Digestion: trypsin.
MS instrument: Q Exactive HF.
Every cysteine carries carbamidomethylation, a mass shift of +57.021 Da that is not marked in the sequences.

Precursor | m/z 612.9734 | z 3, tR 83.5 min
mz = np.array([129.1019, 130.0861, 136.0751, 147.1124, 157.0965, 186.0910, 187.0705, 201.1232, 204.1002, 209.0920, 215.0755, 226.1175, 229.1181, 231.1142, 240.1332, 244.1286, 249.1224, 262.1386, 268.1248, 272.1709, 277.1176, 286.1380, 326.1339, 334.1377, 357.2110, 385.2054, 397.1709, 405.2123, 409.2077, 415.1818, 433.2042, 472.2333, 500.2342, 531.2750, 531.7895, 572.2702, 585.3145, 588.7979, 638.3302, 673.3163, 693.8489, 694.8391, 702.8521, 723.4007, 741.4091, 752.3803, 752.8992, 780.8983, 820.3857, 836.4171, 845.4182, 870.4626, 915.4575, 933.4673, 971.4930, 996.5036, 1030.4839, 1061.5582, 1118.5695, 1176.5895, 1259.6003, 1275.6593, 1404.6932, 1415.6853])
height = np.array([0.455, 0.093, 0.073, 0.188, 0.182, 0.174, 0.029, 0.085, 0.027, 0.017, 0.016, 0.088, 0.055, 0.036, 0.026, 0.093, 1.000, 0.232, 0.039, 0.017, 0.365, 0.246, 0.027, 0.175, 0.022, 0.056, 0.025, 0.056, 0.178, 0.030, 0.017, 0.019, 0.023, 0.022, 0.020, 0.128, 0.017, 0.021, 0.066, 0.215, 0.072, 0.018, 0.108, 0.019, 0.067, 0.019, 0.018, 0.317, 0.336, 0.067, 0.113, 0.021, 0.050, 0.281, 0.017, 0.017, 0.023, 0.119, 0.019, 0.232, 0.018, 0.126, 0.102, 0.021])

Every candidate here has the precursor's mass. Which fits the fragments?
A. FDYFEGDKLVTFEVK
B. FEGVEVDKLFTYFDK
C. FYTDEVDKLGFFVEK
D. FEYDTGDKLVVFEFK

Which one? B, FEGVEVDKLFTYFDK.

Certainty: near certain
Annotated peaks: 249.12 a2, 129.10 y1-H2O, 277.12 b2, 820.39 y6, 780.90 y13 2+, 933.47 y7, 286.14 internal EGV, 262.14 y2, 1176.59 y9, 673.32 y5, 147.11 y1, 157.10 internal GV, 409.21 y3, 334.14 b3, 572.27 y4, 1275.66 y10, 1061.56 y8, 845.42 y14 2+, 702.85 y11 2+, 1404.69 y11, 244.13 y2-H2O, 130.09 y1-NH3, 201.12 internal VE-CO, 136.08 Y immonium, 693.85 y11-H2O 2+, 836.42 y14-H2O 2+, 638.33 y10 2+, 385.21 internal GVEV, 405.21 a4, 229.12 internal VE, 915.46 y7-H2O, 415.18 internal EGVE, 187.07 internal EG, 357.21 internal DKL, 588.80 y9 2+, 752.38 y12 2+, 433.20 b4